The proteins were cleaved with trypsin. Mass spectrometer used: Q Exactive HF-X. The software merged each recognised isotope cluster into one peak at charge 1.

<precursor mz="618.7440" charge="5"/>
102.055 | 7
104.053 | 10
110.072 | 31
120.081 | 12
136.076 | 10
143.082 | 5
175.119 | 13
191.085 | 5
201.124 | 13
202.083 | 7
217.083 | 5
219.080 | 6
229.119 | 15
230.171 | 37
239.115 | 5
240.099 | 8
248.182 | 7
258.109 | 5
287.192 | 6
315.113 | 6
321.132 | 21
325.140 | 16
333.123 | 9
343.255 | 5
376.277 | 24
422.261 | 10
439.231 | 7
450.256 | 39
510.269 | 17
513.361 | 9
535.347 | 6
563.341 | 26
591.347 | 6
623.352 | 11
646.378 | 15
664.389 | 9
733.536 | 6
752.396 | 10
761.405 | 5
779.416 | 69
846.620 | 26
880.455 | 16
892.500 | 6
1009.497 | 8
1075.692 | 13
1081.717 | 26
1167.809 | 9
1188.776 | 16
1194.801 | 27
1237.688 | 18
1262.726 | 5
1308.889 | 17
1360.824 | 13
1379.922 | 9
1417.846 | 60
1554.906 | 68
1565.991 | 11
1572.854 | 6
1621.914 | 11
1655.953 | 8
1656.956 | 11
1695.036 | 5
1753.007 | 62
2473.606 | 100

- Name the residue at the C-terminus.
  K (lysine).

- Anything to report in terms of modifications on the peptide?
  Yep: a TMT 6/10/11-plex tag on the N-terminus, a TMT 6/10/11-plex tag on K21 and a TMT 6/10/11-plex tag on K22.

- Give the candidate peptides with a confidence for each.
  (+229.16)-GYLTDLNSMIPTHGGDINDIK(+229.16)K(+229.16)
Estimated probability: 0.99
Alternatives: none

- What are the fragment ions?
  104.053: immonium M, 110.072: immonium H, 136.076: immonium Y, 191.085: internal SM-CO, 201.124: internal DL-CO, 202.083: internal NS, 217.083: internal TD, 219.080: internal SM, 229.119: internal DL, 230.171: cleaved tag, 239.115: internal TH, 287.192: b1, 315.113: internal NSM-H2O, 333.123: internal NSM, 376.277: y1, 422.261: a2, 450.256: b2, 535.347: a3, 563.341: b3, 646.378: b4-H2O, 664.389: b4, 733.536: y2, 761.405: b5-H2O, 779.416: b5, 846.620: y3, 892.500: b6, 1075.692: y5, 1188.776: y6, 1360.824: y8, 1417.846: y9, 1554.906: y10, 1655.953: y11, 1656.956: y11 M+1, 1753.007: y12